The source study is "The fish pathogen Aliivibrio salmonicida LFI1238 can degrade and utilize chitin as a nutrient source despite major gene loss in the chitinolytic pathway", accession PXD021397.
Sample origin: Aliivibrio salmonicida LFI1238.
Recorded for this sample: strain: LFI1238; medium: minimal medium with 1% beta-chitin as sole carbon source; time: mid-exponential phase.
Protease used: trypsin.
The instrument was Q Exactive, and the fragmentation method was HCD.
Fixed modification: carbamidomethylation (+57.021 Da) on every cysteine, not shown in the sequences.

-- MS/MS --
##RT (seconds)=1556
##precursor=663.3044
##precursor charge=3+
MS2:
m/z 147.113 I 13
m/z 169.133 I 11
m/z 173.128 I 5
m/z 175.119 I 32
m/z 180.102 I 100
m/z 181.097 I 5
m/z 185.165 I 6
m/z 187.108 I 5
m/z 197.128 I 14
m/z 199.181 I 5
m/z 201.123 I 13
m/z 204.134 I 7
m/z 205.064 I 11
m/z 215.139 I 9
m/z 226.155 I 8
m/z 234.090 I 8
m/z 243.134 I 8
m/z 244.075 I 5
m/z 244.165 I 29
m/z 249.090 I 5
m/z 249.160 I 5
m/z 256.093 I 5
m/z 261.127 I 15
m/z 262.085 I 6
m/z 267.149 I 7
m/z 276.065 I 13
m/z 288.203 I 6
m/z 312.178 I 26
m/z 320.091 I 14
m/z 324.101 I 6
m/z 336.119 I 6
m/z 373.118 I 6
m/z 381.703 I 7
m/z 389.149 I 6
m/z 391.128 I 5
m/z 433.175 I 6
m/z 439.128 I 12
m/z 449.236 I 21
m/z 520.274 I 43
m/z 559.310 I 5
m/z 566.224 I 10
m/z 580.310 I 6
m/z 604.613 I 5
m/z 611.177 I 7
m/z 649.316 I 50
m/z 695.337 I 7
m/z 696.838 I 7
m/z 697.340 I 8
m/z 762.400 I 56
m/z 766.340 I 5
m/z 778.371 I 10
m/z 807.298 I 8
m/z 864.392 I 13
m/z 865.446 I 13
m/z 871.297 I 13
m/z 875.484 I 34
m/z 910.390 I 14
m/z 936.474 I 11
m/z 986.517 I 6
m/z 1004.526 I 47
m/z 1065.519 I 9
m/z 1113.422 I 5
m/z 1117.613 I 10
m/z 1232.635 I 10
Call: IM(+15.99)GDYCDIEIIEAHHR
How sure: 0.99
Not ruled out: nothing close
Molecular formula: C84H130N24O28S2 | Bond coverage: 13 of 15 | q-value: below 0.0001 | Taxon: Aliivibrio salmonicida | Precursor neutral mass: 1986.891 Da | Order not fixed by the main ion series: I1-M2, G3-D4
Annotation: 175.119 [y1], 197.128 [b2-CH4SO], 205.064 [int. M(+15.99)G], 215.139 [int. IE-CO], 243.134 [int. IE], 261.127 [b2], 276.065 [int. CD], 312.178 [y2], 320.091 [int. M(+15.99)GD], 324.101 [int. YC], 336.119 [int. GDY], 381.703 [y6^2+], 389.149 [int. CDI], 433.175 [b4], 439.128 [int. DYC], 449.236 [y3], 520.274 [y4], 559.310 [y9^2+], 649.316 [y5], 696.838 [y11^2+], 697.340 [y11^2+ isotope], 762.400 [y6], 778.371 [y12^2+], 807.298 [b7-CH4SO], 864.392 [y14^2+], 871.297 [b7], 875.484 [y7], 986.517 [y8-H2O], 1004.526 [y8], 1113.422 [b9], 1117.613 [y9], 1232.635 [y10]